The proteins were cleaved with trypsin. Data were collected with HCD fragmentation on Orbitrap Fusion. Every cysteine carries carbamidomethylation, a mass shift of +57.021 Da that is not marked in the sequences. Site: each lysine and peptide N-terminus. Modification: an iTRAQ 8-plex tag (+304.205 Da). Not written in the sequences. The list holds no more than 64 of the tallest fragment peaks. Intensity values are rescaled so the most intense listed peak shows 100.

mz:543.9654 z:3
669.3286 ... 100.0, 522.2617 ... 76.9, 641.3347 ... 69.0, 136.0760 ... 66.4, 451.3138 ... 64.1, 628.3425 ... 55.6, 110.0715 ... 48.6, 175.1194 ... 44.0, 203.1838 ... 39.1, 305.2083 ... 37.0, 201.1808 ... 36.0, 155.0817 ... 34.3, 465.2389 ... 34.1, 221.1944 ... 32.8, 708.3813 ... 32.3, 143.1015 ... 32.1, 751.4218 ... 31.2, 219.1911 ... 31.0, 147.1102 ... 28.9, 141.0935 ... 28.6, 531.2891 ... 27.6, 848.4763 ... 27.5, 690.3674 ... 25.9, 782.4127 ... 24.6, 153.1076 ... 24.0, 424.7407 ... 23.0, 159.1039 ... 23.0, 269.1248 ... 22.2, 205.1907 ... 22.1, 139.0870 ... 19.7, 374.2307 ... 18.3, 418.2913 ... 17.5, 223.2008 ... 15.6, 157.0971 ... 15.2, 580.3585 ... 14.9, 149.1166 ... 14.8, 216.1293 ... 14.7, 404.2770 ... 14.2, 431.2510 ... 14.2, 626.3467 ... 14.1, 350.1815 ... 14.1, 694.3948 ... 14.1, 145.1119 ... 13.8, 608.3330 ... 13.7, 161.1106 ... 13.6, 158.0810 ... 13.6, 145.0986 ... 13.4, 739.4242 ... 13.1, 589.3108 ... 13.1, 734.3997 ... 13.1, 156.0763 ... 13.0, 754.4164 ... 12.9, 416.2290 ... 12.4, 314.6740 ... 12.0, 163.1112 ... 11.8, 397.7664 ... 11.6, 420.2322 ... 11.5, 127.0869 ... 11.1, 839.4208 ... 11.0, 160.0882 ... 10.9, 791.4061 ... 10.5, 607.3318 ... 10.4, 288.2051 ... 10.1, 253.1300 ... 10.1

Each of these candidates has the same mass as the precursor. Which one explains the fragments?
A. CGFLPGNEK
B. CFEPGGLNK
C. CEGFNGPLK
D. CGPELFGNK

Answer: A
How many b and y ions does each candidate match? 10 for A, 2 for B, 2 for C and 3 for D.

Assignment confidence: near certain
Assigned peaks:
- 451.3138: y1
- 580.3585: y2
- 694.3948: y3
- 751.4218: y4
- 848.4763: y5
- 424.7407: y5++
- 465.2389: b1
- 522.2617: b2
- 669.3286: b3
- 782.4127: b4
- 734.3997: y4-NH3
- 416.2290: y5-NH3++
- 641.3347: a3
- 754.4164: a4
- 269.1248: int PGN
- 305.2083: whole tag